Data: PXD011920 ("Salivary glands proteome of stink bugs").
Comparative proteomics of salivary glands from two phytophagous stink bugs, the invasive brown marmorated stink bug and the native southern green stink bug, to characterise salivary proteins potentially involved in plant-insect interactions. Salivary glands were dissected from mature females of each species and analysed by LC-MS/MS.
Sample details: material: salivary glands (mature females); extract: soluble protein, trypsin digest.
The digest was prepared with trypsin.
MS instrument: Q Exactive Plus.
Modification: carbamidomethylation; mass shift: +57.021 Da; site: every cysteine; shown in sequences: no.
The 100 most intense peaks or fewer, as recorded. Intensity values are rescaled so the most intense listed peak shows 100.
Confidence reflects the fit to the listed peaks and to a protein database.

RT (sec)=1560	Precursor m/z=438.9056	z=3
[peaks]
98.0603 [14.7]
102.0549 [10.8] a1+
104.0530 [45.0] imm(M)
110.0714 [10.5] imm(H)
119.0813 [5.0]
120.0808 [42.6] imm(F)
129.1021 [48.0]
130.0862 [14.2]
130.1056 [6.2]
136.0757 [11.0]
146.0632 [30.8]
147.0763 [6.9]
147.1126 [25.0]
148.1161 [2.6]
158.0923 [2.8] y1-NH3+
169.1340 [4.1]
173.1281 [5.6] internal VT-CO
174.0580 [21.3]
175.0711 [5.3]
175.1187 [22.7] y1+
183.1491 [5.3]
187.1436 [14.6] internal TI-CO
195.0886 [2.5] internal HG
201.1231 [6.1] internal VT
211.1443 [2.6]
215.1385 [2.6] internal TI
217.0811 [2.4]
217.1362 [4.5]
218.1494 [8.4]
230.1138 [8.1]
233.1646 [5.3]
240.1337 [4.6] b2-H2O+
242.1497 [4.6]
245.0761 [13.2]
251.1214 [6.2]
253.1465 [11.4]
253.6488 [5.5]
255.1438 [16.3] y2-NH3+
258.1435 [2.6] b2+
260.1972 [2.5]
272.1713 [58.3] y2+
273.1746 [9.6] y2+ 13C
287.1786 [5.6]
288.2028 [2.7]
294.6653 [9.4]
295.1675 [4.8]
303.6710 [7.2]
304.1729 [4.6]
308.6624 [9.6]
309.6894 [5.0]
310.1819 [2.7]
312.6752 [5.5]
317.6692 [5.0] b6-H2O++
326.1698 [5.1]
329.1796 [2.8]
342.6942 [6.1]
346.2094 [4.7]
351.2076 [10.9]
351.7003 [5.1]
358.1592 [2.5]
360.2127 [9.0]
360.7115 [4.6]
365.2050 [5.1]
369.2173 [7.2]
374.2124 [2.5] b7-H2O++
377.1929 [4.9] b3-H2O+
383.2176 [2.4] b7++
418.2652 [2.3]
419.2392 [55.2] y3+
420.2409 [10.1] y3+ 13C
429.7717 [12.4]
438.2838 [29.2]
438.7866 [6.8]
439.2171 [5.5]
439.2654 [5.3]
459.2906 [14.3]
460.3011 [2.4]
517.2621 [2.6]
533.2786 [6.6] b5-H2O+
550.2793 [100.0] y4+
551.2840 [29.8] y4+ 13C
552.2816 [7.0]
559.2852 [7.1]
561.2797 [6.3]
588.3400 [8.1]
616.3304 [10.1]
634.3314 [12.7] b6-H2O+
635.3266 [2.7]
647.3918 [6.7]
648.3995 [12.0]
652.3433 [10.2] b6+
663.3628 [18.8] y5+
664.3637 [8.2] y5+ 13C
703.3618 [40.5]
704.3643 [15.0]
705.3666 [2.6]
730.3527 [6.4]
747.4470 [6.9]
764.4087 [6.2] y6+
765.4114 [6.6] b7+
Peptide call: EKHGVTIMFPR
Confidence: confident, 99%
Mods: none; Elemental formula: C59H95N17O15S; Precursor mass error: +2.7 ppm; Matched intensity: 47%; Cleavages seen: 7 of 10; Precursor neutral mass: 1313.695 Da